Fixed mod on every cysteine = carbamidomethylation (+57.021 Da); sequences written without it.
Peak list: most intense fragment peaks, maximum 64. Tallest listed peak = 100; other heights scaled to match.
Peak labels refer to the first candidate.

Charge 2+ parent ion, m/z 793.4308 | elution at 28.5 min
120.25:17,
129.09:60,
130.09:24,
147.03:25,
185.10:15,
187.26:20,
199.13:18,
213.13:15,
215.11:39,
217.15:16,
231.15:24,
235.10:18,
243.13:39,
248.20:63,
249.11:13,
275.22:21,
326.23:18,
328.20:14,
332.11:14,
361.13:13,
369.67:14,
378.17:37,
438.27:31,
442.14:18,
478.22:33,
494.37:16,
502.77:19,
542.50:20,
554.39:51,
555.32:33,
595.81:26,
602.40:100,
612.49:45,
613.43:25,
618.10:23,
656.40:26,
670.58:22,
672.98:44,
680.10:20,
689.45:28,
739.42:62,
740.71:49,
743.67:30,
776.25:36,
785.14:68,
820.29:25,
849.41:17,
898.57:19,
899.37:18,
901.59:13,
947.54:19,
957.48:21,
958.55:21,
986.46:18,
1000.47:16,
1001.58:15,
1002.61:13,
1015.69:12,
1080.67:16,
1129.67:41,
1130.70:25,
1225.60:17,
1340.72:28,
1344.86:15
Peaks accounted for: 147.03 y1 | 248.20 y2 | 478.22 y4 | 901.59 y8 | 1015.69 y9 | 1129.67 y10 | 243.13 b2 | 898.57 b8 | 129.09 y1-18 | 231.15 y2-17 | 326.23 b3-18 | 215.11 a2 | 1130.70 y10 iso1
Peptide: LETLNNGRPITETK - 99%
Mods: none
Molecular formula: C67H116N20O24
Monoisotopic mass: 1584.8471 Da
Mass error: -0.1 ppm
Explained intensity: 24%
Backbone bonds with an ion: 8 of 13
Protein: Aldehyde Dehydrogenase (MSMEI_6692, I7FVX0)
Protein positions: 92-105
Observed mass: 1584.847 Da

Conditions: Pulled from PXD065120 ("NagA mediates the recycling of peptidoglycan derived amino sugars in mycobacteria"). The sample was taken from Mycolicibacterium smegmatis. The sample: material: whole cells; medium: Middlebrook 7H9; time: mid-exponential phase (OD600 0.8); genotype: wild type. Protein digestion was performed with trypsin. The data come from Orbitrap Fusion. Expect fragment mass errors of up to 0.5 m/z.